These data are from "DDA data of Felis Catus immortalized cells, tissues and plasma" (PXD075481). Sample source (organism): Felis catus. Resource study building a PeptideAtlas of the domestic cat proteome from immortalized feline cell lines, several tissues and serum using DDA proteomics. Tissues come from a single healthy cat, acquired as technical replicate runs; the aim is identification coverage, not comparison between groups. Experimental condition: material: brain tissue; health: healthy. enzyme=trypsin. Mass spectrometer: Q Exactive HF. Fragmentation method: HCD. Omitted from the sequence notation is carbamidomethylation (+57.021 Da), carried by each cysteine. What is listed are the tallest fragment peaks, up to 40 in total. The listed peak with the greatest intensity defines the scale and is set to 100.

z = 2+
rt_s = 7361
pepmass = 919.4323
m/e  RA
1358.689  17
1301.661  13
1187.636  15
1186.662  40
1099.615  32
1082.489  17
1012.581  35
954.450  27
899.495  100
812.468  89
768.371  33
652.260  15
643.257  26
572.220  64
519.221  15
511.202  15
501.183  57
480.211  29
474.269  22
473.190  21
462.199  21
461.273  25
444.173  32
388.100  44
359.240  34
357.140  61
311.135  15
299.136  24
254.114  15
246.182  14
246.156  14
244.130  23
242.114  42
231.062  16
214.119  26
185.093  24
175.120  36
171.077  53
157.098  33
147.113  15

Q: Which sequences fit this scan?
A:
* [Gln->pyro-Glu]-QPSPSGDSSLSPLQDLAR [fairly confident]

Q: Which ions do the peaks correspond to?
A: 175.12: y_1 +R, 246.16: y_2 +A, 359.24: y_3 +L, 474.27: y_4 +D, 812.47: y_7 +PLQ, 899.50: y_8 +S, 1012.58: y_9 +L, 1099.62: y_10 +S, 1186.66: y_11 +S, 1301.66: y_12 +D, 1358.69: y_13 +G, 480.21: b_5, 652.26: b_7 +GD, 462.20: b_5-H2O, 519.22: b_6-H2O, 157.10: int PS-CO, 185.09: int PS, 242.11: int PSG, 357.14: int PSGD, 444.17: int PSGDS

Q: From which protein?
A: Protein phosphatase 1 regulatory subunit 14 (PPP1R14A, A0ABI7X2V1), residues 126 to 143.